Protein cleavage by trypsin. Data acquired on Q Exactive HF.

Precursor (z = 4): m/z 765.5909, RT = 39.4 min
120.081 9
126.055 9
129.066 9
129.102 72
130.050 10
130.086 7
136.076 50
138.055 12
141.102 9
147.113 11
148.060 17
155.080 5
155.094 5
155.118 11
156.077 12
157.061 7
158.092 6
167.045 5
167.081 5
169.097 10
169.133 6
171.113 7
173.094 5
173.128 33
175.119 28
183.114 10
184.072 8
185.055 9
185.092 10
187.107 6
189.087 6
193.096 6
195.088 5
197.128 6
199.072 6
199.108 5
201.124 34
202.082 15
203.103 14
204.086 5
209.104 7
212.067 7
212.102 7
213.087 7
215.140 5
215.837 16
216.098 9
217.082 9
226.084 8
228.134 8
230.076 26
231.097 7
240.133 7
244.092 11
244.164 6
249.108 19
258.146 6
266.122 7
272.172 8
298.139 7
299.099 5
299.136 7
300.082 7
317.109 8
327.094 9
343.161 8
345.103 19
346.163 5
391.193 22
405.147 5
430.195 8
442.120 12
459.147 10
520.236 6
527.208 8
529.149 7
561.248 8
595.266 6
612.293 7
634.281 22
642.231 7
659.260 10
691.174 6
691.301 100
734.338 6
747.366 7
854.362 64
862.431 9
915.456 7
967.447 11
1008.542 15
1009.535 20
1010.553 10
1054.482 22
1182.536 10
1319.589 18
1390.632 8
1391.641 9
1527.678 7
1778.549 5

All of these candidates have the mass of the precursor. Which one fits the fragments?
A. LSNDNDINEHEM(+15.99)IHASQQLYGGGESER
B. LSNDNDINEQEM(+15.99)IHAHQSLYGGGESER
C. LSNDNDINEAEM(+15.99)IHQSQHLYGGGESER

Choice B, LSNDNDINEQEM(+15.99)IHAHQSLYGGGESER. Per candidate, the matched b and y ions number 11 for A, 15 for B and 11 for C.

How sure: 98%
What each peak is:
175.119: y(1)
391.193: y(3)
520.236: y(4)
634.281: y(6)
691.301: y(7)
854.362: y(8)
967.447: y(9)
1054.482: y(10)
1182.536: y(11)
1319.589: y(12)
1390.632: y(13)
1527.678: y(14)
201.124: b(2)
430.195: b(4)
659.260: b(6)
158.092: y(1)-NH3
183.114: b(2)-H2O
298.139: b(3)-NH3
527.208: b(5)-NH3
642.231: b(6)-NH3
173.128: a(2)
226.084: GGE-H2O internal
244.092: GGE internal
299.099: SND-H2O internal
317.109: SND internal
343.161: NDI internal
345.103: DND internal
346.163: HAH internal
459.147: NDND internal
136.076: Imm-Y
1391.641: y(13) 13C